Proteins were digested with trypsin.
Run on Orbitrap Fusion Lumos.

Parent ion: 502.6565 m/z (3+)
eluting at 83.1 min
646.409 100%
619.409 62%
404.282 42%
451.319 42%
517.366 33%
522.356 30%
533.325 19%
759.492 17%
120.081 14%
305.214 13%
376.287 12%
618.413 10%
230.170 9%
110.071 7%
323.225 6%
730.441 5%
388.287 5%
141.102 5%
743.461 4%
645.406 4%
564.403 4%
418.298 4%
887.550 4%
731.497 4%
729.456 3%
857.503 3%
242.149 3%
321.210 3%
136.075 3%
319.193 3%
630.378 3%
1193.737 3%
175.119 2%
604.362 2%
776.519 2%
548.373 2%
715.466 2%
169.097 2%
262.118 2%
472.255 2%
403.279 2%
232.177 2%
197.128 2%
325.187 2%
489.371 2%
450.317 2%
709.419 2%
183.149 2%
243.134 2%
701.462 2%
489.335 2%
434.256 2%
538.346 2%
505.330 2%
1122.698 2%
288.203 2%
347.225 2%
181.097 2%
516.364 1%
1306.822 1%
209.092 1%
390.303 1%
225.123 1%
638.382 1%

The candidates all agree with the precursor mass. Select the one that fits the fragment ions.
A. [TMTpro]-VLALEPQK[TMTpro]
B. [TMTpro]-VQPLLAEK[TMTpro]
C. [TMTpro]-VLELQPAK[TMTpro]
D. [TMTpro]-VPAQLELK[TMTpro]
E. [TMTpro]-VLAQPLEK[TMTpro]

C ([TMTpro]-VLELQPAK[TMTpro]). In terms of matched b and y ions, the counts are 3 for A, 2 for B, 8 for C, 4 for D and 4 for E.

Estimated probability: 99%
Annotated peaks:
* 451.319 = y1
* 522.356 = y2
* 619.409 = y3
* 404.282 = b1
* 517.366 = b2
* 646.409 = b3
* 759.492 = b4
* 887.550 = b5
* 505.330 = y2-NH3
* 729.456 = y4-H2O
* 730.441 = y4-NH3
* 376.287 = a1
* 489.371 = a2
* 618.413 = a3
* 731.497 = a4
* 141.102 = int(PA-CO)
* 169.097 = int(PA)
* 225.123 = int(LE-H2O)
* 242.149 = int(LQ)
* 243.134 = int(LE)
* 305.214 = whole tag